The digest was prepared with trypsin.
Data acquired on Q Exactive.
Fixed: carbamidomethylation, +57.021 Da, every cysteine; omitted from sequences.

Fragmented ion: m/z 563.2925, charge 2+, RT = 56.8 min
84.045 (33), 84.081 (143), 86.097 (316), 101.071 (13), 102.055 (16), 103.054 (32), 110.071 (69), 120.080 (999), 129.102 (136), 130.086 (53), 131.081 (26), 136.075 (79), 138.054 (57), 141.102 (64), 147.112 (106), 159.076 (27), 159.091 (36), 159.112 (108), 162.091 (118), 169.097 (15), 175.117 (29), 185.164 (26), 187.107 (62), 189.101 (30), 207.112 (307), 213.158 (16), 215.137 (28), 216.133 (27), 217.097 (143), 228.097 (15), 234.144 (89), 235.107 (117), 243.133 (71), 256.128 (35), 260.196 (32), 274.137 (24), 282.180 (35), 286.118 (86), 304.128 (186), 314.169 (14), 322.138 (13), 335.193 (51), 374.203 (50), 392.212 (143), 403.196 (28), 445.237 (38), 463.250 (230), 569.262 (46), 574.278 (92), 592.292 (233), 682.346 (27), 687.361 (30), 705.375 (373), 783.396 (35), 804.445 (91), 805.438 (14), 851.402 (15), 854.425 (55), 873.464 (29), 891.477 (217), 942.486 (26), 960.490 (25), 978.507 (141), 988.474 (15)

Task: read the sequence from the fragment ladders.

For the precursor at m/z 563.2925 in charge state 2+, the neutral mass is 1124.570 Da.

y series (read from the C-terminus; start 19.018, water plus a proton):
y1 147.112: +128.094 = K
y2 234.144: +87.032 = S
y3 335.193: +101.049 = T
y4 392.212: +57.019 = G
y5 463.250: +71.038 = A
y6 592.292: +129.042 = E
y7 705.375: +113.083 = L/I
y8 804.445: +99.070 = V
y9 891.477: +87.032 = S
y10 978.507: +87.030 = S
From the last y ion up to MH+: 147.07 = F

b series, read from the N-terminus, beginning at a proton (1.007):
b2 235.107: +234.100 = maybe A + Y, or F + S, or H + P; order not shown
b3 322.138: +87.031 = S

Calculated mass 1124.571 Da; matched peptide FSSVLEAGTSK. Note that the steps do not separate L from I.

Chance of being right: 0.99
Matched peaks:
y1: 147.112
y2: 234.144
y3: 335.193
y4: 392.212
y5: 463.250
y6: 592.292
y7: 705.375
y8: 804.445
y9: 891.477
y10: 978.507
b2: 235.107
b3: 322.138
y1-H2O: 129.102
y1-NH3: 130.086
y2-H2O: 216.133
y4-H2O: 374.203
y5-H2O: 445.237
y6-H2O: 574.278
y7-H2O: 687.361
y9-H2O: 873.464
y10-H2O: 960.490
b2-H2O: 217.097
b3-H2O: 304.128
b4-H2O: 403.196
a2: 207.112
internal-GT-CO: 131.081
internal-GT: 159.076
internal-SV-CO: 159.112
internal-SV-H2O: 169.097
internal-VL-CO: 185.164
internal-SV: 187.107
internal-VL: 213.158
internal-LE-CO: 215.137
internal-LE: 243.133
internal-SSV-H2O: 256.128
internal-SSV: 274.137
internal-LEA: 314.169
immonium E-H2O: 84.045
immonium K-NH3: 84.081
immonium L/I: 86.097
immonium E: 102.055
immonium F: 120.080